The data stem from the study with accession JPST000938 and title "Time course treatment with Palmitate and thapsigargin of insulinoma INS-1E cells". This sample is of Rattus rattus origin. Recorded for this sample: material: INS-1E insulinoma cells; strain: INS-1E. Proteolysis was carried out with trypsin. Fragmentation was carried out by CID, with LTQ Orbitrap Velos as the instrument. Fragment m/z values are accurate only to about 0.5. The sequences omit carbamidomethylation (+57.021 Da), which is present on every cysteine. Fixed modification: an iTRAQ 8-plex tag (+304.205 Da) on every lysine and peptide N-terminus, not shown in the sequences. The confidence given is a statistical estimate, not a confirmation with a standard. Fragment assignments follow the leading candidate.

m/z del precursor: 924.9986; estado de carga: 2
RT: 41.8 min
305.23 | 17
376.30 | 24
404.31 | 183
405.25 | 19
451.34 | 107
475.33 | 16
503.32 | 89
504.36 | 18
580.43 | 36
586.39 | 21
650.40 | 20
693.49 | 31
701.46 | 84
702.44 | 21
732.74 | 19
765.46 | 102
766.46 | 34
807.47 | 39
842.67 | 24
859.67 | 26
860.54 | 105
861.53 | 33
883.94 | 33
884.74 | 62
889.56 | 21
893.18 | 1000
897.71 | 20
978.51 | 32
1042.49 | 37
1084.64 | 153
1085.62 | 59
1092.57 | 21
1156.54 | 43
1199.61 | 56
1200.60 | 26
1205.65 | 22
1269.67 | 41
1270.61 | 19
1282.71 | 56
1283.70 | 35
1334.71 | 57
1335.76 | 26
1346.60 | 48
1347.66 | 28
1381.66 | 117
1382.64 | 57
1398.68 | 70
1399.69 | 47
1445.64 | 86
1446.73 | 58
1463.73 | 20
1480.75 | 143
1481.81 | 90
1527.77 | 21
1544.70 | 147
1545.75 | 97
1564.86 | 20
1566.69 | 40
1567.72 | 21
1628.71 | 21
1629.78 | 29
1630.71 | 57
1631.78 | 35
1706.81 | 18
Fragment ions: 376.30 -> a(1)+; 404.31 -> b(1)+; 405.25 -> b(1)+ iso1; 451.34 -> y(1)+; 475.33 -> a(2)+; 503.32 -> b(2)+; 504.36 -> b(2)+ iso1; 580.43 -> y(2)+; 650.40 -> b(3)+; 693.49 -> y(3)+; 765.46 -> b(4)+; 766.46 -> b(4)+ iso1; 807.47 -> y(4)+; 1042.49 -> b(6)+; 1084.64 -> y(6)+; 1085.62 -> y(6)+ iso1; 1156.54 -> b(7)+; 1199.61 -> y(7)+; 1200.60 -> y(7)+ iso1; 1269.67 -> b(8)+; 1270.61 -> b(8)+ iso1; 1346.60 -> y(8)+; 1347.66 -> y(8)+ iso1; 1381.66 -> b(9)-NH3+; 1382.64 -> b(9)-NH3+ iso1; 1398.68 -> b(9)+; 1399.69 -> b(9)+ iso1; 1445.64 -> y(9)+; 1446.73 -> y(9)+ iso1
Ranked matches:
  VVM[+15.9949]DYNNLEK | 99%
Calculated mass: 1847.9913 Da; Explained intensity: 40%; Bonds covered: 8 of 9; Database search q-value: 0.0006; Protein: Purine nucleoside phosphorylase (Pnp, P85973); Protein positions: 245-254; Measured neutral mass: 1847.983 Da